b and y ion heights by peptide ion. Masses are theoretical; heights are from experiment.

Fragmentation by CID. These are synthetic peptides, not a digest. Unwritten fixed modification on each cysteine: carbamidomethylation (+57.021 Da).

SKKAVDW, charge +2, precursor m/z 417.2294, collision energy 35
205.097	500	y1
216.134	120	b2
309.666	40	y5++
315.184	210	b6++
320.124	380	y2
344.229	50	b3
373.713	70	y6++
490.230	30	y4
514.335	330	b5
618.325	460	y5
629.362	999	b6

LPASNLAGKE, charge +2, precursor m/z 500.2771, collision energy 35
148.060	10	y1
211.144	60	b2
276.155	10	y2
282.181	20	b3
333.177	70	y3
369.213	10	b4
395.209	10	y8++
404.214	70	y4
426.751	30	b9++
443.735	999	y9++
483.256	70	b5
517.298	20	y5
596.340	30	b6
631.341	40	y6
667.377	70	b7
718.373	80	y7
724.399	40	b8
789.410	220	y8
852.494	70	b9
886.463	100	y9

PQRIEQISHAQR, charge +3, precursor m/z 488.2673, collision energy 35
175.119	100	y1
226.119	86	b2
256.140	214	y4++
299.656	271	y5++
303.178	128	y2
312.677	86	b5++
356.198	71	y6++
374.215	585	y3
376.706	585	b6++
382.220	100	b3
420.228	128	y7++
433.248	157	b7++
476.764	699	b8++
495.304	29	b4
511.274	814	y4
541.291	43	y9++
545.294	171	b9++
580.812	228	b10++
598.306	999	y5
619.342	171	y10++
624.346	243	b5
644.841	143	b11++
683.371	257	y11++
711.390	200	y6
752.405	414	b6
839.448	71	y7
865.489	143	b7
952.521	114	b8

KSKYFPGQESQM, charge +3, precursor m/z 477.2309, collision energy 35
150.058	90	y1
327.684	30	b5++
365.149	10	y3
468.751	110	b8++
533.272	200	b9++
576.788	170	b10++
607.779	20	y10++
640.817	999	b11++
651.295	30	y11++
654.361	30	b5